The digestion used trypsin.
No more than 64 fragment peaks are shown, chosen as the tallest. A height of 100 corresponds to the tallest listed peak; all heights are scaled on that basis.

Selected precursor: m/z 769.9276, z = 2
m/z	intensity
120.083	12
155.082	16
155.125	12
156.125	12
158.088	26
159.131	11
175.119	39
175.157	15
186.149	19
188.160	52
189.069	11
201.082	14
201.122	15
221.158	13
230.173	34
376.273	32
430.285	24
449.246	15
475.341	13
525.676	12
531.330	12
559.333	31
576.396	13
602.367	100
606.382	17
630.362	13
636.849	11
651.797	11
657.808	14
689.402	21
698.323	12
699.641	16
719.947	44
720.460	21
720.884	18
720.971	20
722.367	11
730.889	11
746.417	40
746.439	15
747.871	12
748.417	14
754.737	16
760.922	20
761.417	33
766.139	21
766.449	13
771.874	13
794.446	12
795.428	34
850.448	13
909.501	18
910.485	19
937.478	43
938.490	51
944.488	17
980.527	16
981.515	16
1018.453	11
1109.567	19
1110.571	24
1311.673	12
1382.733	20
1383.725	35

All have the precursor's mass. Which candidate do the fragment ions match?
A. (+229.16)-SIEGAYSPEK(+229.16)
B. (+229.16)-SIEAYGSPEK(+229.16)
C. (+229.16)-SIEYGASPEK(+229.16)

Chosen: B ((+229.16)-SIEAYGSPEK(+229.16)).

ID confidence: almost certain
Annotation:
y1 376.273
b2 430.285
a3 531.330
b3 559.333
y3 602.367
b4 630.362
y4 689.402
y5 746.417
p-H2O(2+) 760.922
p-NH3(2+) 761.417
b6 850.448
y6 909.501
b7 937.478
y7 980.527
y8 1109.567
y8 M+1 1110.571